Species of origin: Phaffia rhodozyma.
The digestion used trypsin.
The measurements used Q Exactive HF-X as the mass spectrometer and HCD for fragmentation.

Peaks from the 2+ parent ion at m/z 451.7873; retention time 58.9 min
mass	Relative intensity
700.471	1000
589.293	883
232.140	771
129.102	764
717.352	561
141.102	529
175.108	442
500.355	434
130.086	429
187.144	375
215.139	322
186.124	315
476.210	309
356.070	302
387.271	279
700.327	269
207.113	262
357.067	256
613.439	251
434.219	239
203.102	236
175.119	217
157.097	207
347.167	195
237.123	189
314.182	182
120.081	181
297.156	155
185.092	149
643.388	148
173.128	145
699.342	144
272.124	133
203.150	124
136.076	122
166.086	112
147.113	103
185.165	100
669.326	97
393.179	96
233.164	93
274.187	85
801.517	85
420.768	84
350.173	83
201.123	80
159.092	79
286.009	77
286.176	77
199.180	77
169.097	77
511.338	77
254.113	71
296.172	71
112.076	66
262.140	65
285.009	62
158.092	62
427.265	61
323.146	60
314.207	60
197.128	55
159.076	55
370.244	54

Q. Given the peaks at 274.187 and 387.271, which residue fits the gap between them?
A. Difference 113.084, in line with leucine or isoleucine (L/I) (residue mass 113.084).

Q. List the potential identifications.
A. TTSLILVR 99%

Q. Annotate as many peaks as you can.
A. 158.09 (y1-NH3), 175.11 (a2), 175.12 (y1), 185.09 (b2-H2O), 203.10 (b2), 262.14 (a3), 272.12 (b3-H2O), 274.19 (y2), 314.21 (int SLI), 370.24 (y3-NH3), 387.27 (y3), 500.36 (y4), 613.44 (y5), 700.47 (y6), 801.52 (y7)